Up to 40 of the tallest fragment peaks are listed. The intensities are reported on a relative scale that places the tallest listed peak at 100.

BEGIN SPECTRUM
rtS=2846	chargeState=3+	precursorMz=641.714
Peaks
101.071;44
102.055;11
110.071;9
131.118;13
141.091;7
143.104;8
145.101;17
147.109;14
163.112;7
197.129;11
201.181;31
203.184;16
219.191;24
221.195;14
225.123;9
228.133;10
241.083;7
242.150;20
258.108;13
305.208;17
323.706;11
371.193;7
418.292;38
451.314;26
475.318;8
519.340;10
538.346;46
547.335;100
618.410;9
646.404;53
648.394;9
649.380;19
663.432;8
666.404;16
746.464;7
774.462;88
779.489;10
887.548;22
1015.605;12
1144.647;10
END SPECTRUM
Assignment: (itraq8)-LEVQLQELQSK(itraq8) - 99%
Mods: an iTRAQ 8-plex tag on the N-terminus and an iTRAQ 8-plex tag on K11; Monoisotopic mass: 1922.1298 Da; Share of listed intensity explained: 71%; Bond coverage: 10 of 10; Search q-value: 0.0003; Precursor neutral mass: 1922.120 Da
Annotated peaks: 547.34 b(2), 774.46 b(4), 646.40 b(3), 538.35 y(2), 101.07 imm Q, 418.29 b(1), 451.31 y(1), 887.55 b(5), 242.15 QL internal, 649.38 y(3)-NH3, 666.40 y(3), 258.11 QE internal, 1015.61 b(6), 102.06 imm E, 1144.65 b(7), 779.49 y(4), 519.34 a(2), 228.13 VQ internal, 618.41 a(3), 648.39 y(3)-H2O, 746.46 a(4), 371.19 LQE internal

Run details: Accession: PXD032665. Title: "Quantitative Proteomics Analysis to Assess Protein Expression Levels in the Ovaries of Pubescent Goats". Material from Capra hircus was analysed. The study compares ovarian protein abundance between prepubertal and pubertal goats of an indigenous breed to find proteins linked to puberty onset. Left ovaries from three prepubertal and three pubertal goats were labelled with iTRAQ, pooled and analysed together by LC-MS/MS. Enzyme used for proteolysis: trypsin. Note that the instrument was Q Exactive HF.